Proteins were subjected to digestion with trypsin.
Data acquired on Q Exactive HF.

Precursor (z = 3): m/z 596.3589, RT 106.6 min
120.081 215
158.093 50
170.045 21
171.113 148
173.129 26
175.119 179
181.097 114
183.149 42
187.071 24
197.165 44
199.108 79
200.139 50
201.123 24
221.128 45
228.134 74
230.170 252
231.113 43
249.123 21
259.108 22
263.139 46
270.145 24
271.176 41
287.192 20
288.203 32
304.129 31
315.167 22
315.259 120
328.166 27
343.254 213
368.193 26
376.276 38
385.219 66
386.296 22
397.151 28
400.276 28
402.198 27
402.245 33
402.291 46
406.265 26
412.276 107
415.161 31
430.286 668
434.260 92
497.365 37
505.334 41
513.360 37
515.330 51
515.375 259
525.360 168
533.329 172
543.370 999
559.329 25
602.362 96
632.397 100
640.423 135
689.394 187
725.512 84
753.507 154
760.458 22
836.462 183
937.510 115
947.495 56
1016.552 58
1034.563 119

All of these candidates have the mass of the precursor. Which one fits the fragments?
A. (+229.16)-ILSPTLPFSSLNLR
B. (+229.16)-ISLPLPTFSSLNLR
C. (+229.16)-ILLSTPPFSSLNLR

B fits best. Match counts for b and y ions: 10 for A, 14 for B and 8 for C.

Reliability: confident
Ions assigned: y1 +R = 175.119; y2 +L = 288.203; y3 +N = 402.245; y4 +L = 515.330; y5 +S = 602.362; y6 +S = 689.394; y7 +F = 836.462; y8 +T = 937.510; y9 +P = 1034.563; b1 +(+229.16)-I = 343.254; b2 +S = 430.286; b3 +L = 543.370; b4 +P = 640.423; b5 +L = 753.507; y1-NH3 = 158.093; y2-NH3 = 271.176; y3-NH3 = 385.219; y9-H2O = 1016.552; b2-H2O = 412.276; b3-H2O = 525.360; a1 = 315.259; a2 = 402.291; a3 = 515.375; a5 = 725.512; internal PT-CO = 171.113; internal SL-CO = 173.129; internal PT-H2O = 181.097; internal PT = 199.108; internal LN-CO = 200.139; internal SL = 201.123; internal TF-CO = 221.128; internal LN = 228.134; internal TF-H2O = 231.113; internal TF = 249.123; internal SLN = 315.167; internal SSLN = 402.198; imm(F) = 120.081; intact tag = 230.170